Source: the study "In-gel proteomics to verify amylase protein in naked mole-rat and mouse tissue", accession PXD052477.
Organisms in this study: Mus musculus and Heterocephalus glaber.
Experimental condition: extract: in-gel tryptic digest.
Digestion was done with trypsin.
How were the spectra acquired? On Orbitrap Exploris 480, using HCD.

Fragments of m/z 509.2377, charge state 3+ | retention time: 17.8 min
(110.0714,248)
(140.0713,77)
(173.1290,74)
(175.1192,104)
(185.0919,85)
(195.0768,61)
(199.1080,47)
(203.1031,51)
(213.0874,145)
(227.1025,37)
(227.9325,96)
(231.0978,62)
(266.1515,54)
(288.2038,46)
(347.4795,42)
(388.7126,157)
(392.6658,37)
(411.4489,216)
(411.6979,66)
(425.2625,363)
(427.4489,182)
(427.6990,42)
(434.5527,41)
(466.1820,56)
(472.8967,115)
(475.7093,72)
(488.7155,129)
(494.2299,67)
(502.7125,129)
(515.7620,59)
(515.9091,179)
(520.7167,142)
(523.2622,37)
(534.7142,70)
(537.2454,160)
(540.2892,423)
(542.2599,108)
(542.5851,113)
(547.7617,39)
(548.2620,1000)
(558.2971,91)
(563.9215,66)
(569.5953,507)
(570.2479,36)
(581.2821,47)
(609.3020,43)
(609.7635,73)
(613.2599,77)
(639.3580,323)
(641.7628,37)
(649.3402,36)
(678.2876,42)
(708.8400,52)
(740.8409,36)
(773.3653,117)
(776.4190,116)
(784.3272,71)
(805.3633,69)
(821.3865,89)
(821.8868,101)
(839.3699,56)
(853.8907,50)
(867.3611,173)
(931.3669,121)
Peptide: KDVSGAM[+15.9949]PDSYSPR (90%)
Modified residues: oxidation on M7
Elemental formula: C63H100N18O24S
Precursor error: +2.2 ppm
Cleavages seen: 5 of 13
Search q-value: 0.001
Measured neutral mass: 1524.691 Da
Marked peaks:
y(1)	175.12
b(2)-NH3	227.10
y(8)-H2O²⁺	475.71
b(10)²⁺	502.71
b(6)	558.30
y(5)	609.30
y(7)	821.39